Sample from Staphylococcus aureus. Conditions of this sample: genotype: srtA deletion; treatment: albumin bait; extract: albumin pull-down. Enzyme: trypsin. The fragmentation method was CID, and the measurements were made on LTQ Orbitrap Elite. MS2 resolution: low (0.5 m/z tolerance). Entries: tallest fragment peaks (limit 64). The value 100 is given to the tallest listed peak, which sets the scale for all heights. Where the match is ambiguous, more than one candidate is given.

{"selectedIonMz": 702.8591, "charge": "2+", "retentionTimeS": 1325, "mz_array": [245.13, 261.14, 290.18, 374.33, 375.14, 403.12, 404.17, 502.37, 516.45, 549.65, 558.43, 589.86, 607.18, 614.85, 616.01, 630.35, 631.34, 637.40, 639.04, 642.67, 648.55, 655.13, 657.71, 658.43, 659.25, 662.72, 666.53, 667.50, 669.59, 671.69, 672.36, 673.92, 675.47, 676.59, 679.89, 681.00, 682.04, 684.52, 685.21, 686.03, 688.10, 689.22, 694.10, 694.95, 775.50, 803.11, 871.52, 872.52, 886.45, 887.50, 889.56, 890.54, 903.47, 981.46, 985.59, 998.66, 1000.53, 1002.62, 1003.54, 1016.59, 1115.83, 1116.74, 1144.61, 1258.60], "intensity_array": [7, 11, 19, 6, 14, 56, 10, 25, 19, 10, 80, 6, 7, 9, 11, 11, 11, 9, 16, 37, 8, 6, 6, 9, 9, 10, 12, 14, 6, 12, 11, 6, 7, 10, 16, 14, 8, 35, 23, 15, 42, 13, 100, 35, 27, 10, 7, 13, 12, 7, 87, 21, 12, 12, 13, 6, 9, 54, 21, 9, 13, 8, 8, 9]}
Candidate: C(+71.04)DILNSGELKNK
Match probability: 90%
Elemental formula: C58H101N17O21S; Bonds covered: 10 of 11; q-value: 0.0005; From protein: Pyruvate kinase (pyk, Q99TG5); Residues: 144-155; Protein's organism: Staphylococcus aureus; Neutral mass: 1403.704 Da; Stretches of unproven order: S6-G7
Explained peaks: y2 = 261.14; b2 = 290.18; a3 = 375.14; b3 = 403.12; b3 M+1 = 404.17; y4 = 502.37; b4 = 516.45; y10^2 = 558.43; y11^2 = 616.01; b5 = 630.35; y5 = 631.34; parent-18^2 = 694.10; y7 = 775.50; y8-18 = 871.52; y8-17 = 872.52; b8-17 = 886.45; b8-17 M+1 = 887.50; y8 = 889.56; y8 M+1 = 890.54; b8 = 903.47; y9-17 = 985.59; b9-18 = 998.66; y9 = 1002.62; y9 M+1 = 1003.54; b9 = 1016.59; y10 = 1115.83; y10 M+1 = 1116.74; b10 = 1144.61; b11 = 1258.60